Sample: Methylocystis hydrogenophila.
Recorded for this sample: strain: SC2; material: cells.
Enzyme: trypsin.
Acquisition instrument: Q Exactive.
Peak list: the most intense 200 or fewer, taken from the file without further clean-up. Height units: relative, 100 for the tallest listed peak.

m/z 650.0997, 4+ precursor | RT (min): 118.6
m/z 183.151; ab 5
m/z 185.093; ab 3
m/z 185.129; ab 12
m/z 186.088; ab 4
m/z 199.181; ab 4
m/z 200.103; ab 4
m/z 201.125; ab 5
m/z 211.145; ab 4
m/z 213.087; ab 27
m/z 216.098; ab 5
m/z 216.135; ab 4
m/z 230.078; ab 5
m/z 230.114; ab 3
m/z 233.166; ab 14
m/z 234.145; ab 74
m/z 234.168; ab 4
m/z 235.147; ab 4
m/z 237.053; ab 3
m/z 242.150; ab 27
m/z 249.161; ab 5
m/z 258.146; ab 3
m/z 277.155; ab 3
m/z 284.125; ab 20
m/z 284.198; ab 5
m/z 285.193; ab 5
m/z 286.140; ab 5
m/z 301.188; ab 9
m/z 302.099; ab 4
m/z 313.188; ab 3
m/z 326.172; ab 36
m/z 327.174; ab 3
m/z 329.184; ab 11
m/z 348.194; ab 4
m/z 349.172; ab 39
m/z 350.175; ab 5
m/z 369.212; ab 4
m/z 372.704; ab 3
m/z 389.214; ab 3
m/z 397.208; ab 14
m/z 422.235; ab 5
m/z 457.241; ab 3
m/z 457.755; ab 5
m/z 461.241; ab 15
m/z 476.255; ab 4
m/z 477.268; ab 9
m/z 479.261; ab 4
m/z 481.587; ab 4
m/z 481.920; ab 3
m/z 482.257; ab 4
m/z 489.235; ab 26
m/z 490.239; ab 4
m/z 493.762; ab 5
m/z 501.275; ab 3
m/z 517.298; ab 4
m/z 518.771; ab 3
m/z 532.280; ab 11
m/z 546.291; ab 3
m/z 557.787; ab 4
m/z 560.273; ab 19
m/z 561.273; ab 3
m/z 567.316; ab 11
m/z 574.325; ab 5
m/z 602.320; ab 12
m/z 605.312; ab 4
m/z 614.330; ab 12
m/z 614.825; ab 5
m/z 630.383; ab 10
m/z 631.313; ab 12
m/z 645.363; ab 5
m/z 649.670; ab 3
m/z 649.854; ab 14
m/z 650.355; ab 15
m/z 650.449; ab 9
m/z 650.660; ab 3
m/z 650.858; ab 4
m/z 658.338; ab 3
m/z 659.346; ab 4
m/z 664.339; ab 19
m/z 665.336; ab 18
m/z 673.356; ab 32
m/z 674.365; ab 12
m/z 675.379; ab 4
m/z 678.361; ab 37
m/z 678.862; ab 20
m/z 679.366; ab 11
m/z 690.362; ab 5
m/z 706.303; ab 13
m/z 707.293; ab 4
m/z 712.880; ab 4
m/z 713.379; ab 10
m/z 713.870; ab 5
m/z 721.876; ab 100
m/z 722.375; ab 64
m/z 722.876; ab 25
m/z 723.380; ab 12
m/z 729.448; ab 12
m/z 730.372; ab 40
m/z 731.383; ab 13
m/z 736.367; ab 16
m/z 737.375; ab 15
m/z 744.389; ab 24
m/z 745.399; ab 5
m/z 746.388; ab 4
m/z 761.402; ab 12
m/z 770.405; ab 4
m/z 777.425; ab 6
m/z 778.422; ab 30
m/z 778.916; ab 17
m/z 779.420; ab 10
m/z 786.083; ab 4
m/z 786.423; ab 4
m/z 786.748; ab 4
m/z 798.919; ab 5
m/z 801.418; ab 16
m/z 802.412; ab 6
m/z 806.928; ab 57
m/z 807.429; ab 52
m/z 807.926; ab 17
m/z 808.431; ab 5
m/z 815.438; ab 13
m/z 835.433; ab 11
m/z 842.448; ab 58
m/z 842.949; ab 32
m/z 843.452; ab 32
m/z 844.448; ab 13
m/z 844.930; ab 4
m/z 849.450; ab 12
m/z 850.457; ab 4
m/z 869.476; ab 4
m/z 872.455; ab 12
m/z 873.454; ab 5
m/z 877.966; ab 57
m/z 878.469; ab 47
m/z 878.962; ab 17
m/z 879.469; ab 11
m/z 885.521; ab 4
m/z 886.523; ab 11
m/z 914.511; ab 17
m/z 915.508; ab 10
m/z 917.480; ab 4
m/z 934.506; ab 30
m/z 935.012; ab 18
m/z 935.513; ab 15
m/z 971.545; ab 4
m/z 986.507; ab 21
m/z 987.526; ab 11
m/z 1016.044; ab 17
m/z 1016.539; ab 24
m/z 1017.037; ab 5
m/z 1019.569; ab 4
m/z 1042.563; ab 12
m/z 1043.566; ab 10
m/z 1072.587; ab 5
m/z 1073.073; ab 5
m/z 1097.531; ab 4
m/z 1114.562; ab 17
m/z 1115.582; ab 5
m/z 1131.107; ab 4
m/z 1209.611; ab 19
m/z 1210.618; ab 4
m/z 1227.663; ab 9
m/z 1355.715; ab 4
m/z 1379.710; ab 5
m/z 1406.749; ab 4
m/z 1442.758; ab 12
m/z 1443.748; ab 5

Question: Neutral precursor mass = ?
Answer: It is 2596.370 Da, since (m/z − 1.00728) × 4 gives that value.

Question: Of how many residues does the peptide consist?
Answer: Residue count: 26.

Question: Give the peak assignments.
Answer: 234.145 -> y2 +SK, 349.172 -> y3 +D, 477.268 -> y4 +K, 736.367 -> y7 +AGM, 849.450 -> y8 +L, 986.507 -> y9 +H, 493.762 -> y9++, 1114.562 -> y10 +Q, 557.787 -> y10++, 1227.663 -> y11 +I, 614.330 -> y11++, 1355.715 -> y13 +GA, 678.361 -> y13++, 1442.758 -> y14 +S, 721.876 -> y14++, 481.587 -> y14+++, 778.422 -> y15++ +I, 806.928 -> y16++ +G, 842.448 -> y17++ +A, 877.966 -> y18++ +A, 934.506 -> y19++ +I, 1016.044 -> y20++ +Y, 1072.587 -> y21++ +L, 786.083 -> y23+++ +PD, 242.150 -> b3 +AVA, 567.316 -> b6 +PDL, 730.372 -> b7 +Y, 914.511 -> b9 +IA, 1042.563 -> b11 +AG, 216.135 -> y2-H2O, 1097.531 -> y10-NH3, 712.880 -> y14-H2O++, 185.093 -> int(PD-CO), 185.129 -> int(IA), 200.103 -> int(AAG), 201.125 -> int(IS), 213.087 -> int(PD), 216.098 -> int(SGA), 249.161 -> int(LY-CO), 258.146 -> int(GIS), 277.155 -> int(LY), 284.125 -> int(APD), 313.188 -> int(AIQ), 326.172 -> int(PDL), 329.184 -> int(AGIS), 348.194 -> int(YIA), 397.208 -> int(APDL), 489.235 -> int(PDLY), 602.320 -> int(PDLYI), 673.356 -> int(PDLYIA), 235.147 -> y2 isotope, 327.174 -> int(PDL) isotope, 350.175 -> y3 isotope, 481.920 -> y14+++ isotope, 482.257 -> y14+++ 2nd isotope, 490.239 -> int(PDLY) isotope, 674.365 -> int(PDLYIA) isotope, 678.862 -> y13++ isotope, 679.366 -> y13++ 2nd isotope, 722.375 -> y14++ isotope, 722.876 -> y14++ 2nd isotope, 723.380 -> y14++ 3rd isotope, 737.375 -> y7 isotope, 786.423 -> y23+++ isotope, 807.429 -> y16++ isotope, 807.926 -> y16++ 2nd isotope, 808.431 -> y16++ 3rd isotope, 842.949 -> y17++ isotope, 843.452 -> y17++ 2nd isotope, 850.457 -> y8 isotope, 878.469 -> y18++ isotope, 878.962 -> y18++ 2nd isotope, 879.469 -> y18++ 3rd isotope, 915.508 -> b9 isotope, 935.012 -> y19++ isotope, 935.513 -> y19++ 2nd isotope, 1016.539 -> y20++ isotope, 1017.037 -> y20++ 2nd isotope, 1043.566 -> b11 isotope

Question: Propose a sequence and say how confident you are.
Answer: AVAPDLYIAAGISGAIQHLAGMKDSK
Confidence in the match: very high

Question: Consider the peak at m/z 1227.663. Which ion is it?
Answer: m/z 1227.663, ion y11, the last 11 residues (IQHLAGMKDSK), charge 1+.

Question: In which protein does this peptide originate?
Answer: Electron transfer flavoprotein subunit alpha/FixB family protein (F7D13_09245, A0ABX6EHE6, Methylocystis rosea), residues 248 to 273 (other genes whose proteins hold it: 1).

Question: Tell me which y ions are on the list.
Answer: y2, y3, y4, y7, y8, y9, y10, y11, y13, y14, y15, y16, y17, y18, y19, y20, y21 and y23.